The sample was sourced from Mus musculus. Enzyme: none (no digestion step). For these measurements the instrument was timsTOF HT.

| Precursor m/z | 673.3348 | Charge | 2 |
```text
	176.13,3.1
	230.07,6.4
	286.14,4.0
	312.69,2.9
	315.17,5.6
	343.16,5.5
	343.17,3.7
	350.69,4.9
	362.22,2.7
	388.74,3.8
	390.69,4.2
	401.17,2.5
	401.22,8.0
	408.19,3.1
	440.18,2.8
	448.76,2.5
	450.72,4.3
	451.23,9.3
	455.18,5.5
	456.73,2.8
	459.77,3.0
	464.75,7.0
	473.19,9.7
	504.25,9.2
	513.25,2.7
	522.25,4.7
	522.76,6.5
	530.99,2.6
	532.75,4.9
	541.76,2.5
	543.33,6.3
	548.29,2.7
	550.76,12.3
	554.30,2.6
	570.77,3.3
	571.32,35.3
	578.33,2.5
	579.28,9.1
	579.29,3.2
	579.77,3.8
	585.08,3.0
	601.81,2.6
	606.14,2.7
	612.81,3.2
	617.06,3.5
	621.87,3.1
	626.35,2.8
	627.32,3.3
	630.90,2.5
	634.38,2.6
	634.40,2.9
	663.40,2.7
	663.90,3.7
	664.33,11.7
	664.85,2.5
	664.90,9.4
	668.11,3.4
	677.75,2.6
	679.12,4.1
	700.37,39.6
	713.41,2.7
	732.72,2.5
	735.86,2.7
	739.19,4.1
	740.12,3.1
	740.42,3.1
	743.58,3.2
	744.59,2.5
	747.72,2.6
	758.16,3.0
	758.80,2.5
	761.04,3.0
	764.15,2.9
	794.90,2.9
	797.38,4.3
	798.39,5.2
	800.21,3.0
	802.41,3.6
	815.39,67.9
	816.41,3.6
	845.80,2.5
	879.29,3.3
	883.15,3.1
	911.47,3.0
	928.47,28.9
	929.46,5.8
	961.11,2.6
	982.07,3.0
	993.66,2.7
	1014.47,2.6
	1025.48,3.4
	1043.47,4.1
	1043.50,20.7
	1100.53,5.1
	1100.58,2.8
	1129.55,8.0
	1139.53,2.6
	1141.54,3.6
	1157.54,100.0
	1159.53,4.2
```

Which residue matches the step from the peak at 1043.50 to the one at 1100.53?
Observed 57.03, residue mass 57.02, matched to glycine (G).

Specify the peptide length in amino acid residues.
13 residues long.

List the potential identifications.
[Acetyl]-TTRGLEDLDGGLG (confidence 0.99)

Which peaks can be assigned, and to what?
286.14 is int LDG, 350.69 is b6++, 401.17 is int DLDG, 401.22 is b3, 408.19 is b7++, 464.75 is b8++, 473.19 is int EDLD, 513.25 is b9-H2O++, 522.25 is b9++, 541.76 is b10-H2O++, 543.33 is a5, 550.76 is b10++, 570.77 is b11-NH3++, 571.32 is b5, 579.28 is b11++, 601.81 is y12++, 664.33 is parent-H2O++, 700.37 is b6, 797.38 is b7-H2O, 815.39 is b7, 928.47 is b8, 1025.48 is b9-H2O, 1043.50 is b9, 1100.53 is b10, 1129.55 is a11, 1139.53 is b11-H2O, 1157.54 is b11

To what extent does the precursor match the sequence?
A theoretical m/z of 673.3333 puts the error at +2.2 ppm.

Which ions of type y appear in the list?
y12.

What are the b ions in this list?
b3, b5, b6, b7, b8, b9, b10 and b11.